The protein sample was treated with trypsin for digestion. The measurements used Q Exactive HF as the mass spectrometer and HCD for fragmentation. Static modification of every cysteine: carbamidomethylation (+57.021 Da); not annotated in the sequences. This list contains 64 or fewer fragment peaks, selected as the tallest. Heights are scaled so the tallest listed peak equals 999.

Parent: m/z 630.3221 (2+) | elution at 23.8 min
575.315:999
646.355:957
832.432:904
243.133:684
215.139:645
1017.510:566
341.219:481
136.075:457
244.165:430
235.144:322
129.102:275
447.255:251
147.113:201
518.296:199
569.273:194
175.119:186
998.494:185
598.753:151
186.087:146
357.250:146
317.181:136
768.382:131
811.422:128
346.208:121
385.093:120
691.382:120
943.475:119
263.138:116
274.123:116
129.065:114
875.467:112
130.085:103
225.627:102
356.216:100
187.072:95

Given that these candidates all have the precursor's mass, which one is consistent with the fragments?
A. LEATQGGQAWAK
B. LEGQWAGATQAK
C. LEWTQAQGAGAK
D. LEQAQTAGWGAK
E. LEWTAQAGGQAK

Option: B; peptide: LEGQWAGATQAK.

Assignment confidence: confident, 99%
Ion assignments:
147.113  y(1)
346.208  y(3)
447.255  y(4)
518.296  y(5)
575.315  y(6)
646.355  y(7)
832.432  y(8)
1017.510  y(10)
243.133  b(2)
129.102  y(1)-H2O
130.085  y(1)-NH3
943.475  y(9)-NH3
215.139  a(2)
129.065  internal-AG
186.087  internal-GQ
187.072  internal-EG